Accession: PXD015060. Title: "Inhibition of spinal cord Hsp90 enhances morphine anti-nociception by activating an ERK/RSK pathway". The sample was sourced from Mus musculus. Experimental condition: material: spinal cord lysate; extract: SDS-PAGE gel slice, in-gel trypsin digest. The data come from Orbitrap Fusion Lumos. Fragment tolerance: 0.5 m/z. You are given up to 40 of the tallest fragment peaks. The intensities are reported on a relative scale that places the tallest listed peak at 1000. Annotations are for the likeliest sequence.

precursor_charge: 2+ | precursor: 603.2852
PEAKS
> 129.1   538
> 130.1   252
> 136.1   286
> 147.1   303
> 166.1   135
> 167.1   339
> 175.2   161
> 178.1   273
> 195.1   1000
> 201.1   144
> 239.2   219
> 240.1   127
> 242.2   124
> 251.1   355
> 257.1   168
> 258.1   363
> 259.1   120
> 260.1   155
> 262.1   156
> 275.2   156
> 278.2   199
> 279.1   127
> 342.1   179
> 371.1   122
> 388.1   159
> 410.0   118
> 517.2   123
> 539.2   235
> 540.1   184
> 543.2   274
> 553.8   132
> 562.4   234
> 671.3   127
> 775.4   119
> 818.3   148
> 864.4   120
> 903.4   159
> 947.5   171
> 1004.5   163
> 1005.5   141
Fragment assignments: 147.1 = y1 +K; 275.2 = y2 +Q; 388.1 = y3 +L; 517.2 = y4 +E; 864.4 = y7 +FAE; 195.1 = b2 +GH; 342.1 = b3 +M[+15.9949]; 818.3 = b7; 129.1 = y1-18; 257.1 = y2-18; 258.1 = y2-17; 371.1 = y3-17; 671.3 = b6-18; 167.1 = a2; 903.4 = a8
Shortlist:
1) GHM[+15.9949]FAEELQK	almost certain, 99%
Backbone bonds with an ion: 6 of 9
Protein match: Corrinoid adenosyltransferase MMAB (Mmab, Q9D273)
Protein positions: 101-110
Observed mass: 1204.556 Da